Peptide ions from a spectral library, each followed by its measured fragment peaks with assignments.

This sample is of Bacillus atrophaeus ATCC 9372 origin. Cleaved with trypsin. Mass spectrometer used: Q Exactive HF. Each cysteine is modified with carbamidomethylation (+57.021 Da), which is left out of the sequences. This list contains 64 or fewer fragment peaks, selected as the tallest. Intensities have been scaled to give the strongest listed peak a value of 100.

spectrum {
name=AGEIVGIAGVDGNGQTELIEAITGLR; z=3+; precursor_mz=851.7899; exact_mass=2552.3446
m/z	abundance (%)	assignment
197.129	6	internal-IT-H2O
199.180	26	internal-LI-CO
201.123	7
215.139	14	internal-IT
217.137	9
227.174	23	internal-LI
228.133	6	internal-AGV
243.133	11	internal-EI
244.133	7
258.109	33	b(3)
299.173	6	internal-GIAG
300.156	12	internal-GEI
301.188	8
314.169	7	internal-IEA
343.197	10	a(4)
345.224	34	y(3)
356.217	21	internal-ELI
357.175	9
371.191	29	b(4)
413.204	7
425.238	6
442.264	6	a(5)
446.271	37	y(4)
470.259	18	b(5)
497.226	6
527.284	23	b(6)
541.308	6
546.764	8
559.354	35	y(5)
595.328	7
598.318	14
612.367	8	a(7)
630.392	48	y(6)
640.371	25	b(7)
655.342	6
682.291	6
699.314	6
711.397	13	b(8)
713.340	7
759.436	100	y(7)
766.362	6
767.340	6
768.418	6	b(9)
823.395	7
867.501	7	b(10)
872.520	74	y(8)
879.453	6
928.523	11
954.437	6
985.608	43	y(9)
999.552	11
1032.506	6
1033.524	8
1034.042	8	y(21)-NH3²⁺
1034.513	7
1042.042	6
1042.557	19	y(21)²⁺
1114.637	21	y(10)
1128.587	7
1199.641	8
1215.694	38	y(11)
1400.770	7	y(13)
1401.771	7	y(13) 13C
1470.772	7
}
Reliability: 0.99

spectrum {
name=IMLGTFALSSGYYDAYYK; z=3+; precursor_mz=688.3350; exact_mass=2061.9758
m/z	abundance (%)	assignment
143.117	10	internal-LG-CO
147.113	27	y(1)
157.133	17	internal-AL-CO
159.091	19
169.133	76
171.112	24	internal-LG
173.128	15	internal-LS-CO
175.118	24
185.128	16	internal-AL
185.164	19
186.124	11
193.097	16
197.128	17
201.123	17	internal-LS
207.112	16	internal-AY-CO
213.159	17
215.139	16
217.137	100	a(2)
226.119	13
228.133	9
235.106	20	internal-AY
242.149	14
245.132	46	b(2)
249.159	12
254.149	11	internal-LGT-H2O
272.160	13	internal-LGT
279.096	11	internal-YD
288.133	13
299.137	12
310.176	40	y(2)
350.133	26	internal-YDA
359.170	11
468.178	10
472.253	15
473.240	37	y(3)
490.268	11
513.196	14	internal-YYDA
532.260	9
544.276	38	y(4)
603.297	19
621.304	13
659.299	47	y(5)
663.344	17
716.385	31	b(7)-H2O
734.386	27	b(7)
752.387	16
786.398	10
822.366	75	y(6)
848.408	9
865.460	12
892.986	9
893.455	10
909.450	11
985.427	19	y(7)
986.429	20	y(7) 13C
1042.447	60	y(8)
1051.547	27
1111.485	9
1129.469	34
1133.644	14
1164.650	14
1180.476	14
1216.514	46	y(10)
1218.496	9
}
Reliability: 0.99

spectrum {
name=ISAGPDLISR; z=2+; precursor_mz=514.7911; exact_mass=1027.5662
m/z	abundance (%)	assignment
72.081	4
84.081	21
86.097	100	imm L/I
101.072	2	internal-AG-CO
101.107	2
120.081	6
129.066	2	internal-AG
129.102	10
130.086	2
131.082	3	internal-SA-CO
136.076	2
155.118	2
159.077	4	internal-SA
159.113	4
173.128	22	a(2)
175.119	6	y(1)
177.101	9
183.112	16	b(2)-H2O
187.108	3
201.123	20	b(2)
201.142	2
204.134	4
205.097	4
213.087	3	internal-PD
213.121	2
216.098	3	internal-SAG
229.118	2	internal-DL
245.076	2
254.149	9	b(3)-H2O
258.145	2
262.150	8	y(2)
270.109	3	internal-GPD
274.117	5
292.128	2
301.186	2	a(4)
326.173	2	internal-PDL
329.182	2	b(4)
350.702	26	y(6)²⁺
358.159	2
373.180	2
375.235	10	y(3)
379.214	10	y(7)²⁺
383.190	2	internal-GPDL
414.734	3	y(8)²⁺
452.223	3
458.249	2	y(9)²⁺
473.259	6
488.318	17	y(4)
551.291	3
603.341	6	y(5)
638.324	16
685.396	2
700.399	20	y(6)
737.407	3
742.388	5
757.419	29	y(7)
824.424	5
828.455	34	y(8)
830.447	2
897.470	2	y(9)-H2O
915.295	2
915.489	30	y(9)
925.474	2
945.512	5
}
Reliability: 0.99